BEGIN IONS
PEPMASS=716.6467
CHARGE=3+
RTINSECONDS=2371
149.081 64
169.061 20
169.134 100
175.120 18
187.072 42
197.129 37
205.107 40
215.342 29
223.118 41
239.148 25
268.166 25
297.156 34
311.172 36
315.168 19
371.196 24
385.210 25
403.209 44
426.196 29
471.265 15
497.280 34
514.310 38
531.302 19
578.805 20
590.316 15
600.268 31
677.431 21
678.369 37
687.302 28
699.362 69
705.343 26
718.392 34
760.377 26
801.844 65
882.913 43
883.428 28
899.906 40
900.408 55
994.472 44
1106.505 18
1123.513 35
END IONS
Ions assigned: y1 at 175.12 | y3 at 403.21 | y4 at 531.30 | y5 at 678.37 | y8 at 994.47 | y9 at 1123.51 | y11²⁺ at 687.30 | y13²⁺ at 801.84 | y15²⁺ at 899.91 | y15³⁺ at 600.27 | b2 at 187.07 | b2-H2O at 169.06 | int. PVN at 311.17 | int. PVND at 426.20 | y15²⁺ iso1 at 900.41
Ranked matches:
1. EGYPVNDSYESNDFKNNR (confidence 99%)
Modified residues: none
Chemical formula: C91H130N26O35
Theoretical neutral mass: 2146.9192 Da
Intensity explained: 39%
Cleavages seen: 10 of 17
Source protein: ribose-phosphate diphosphokinase (PF3D7_1327800, Q8IE40)
Taxon: Plasmodium falciparum
Precursor neutral mass: 2146.918 Da

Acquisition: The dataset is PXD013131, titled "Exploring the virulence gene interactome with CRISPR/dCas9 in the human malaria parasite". Source species: Plasmodium falciparum 3D7. Sample conditions: strain: 3D7. Digestion of the proteins employed trypsin. Instrument = Q Exactive HF-X; fragmentation = HCD.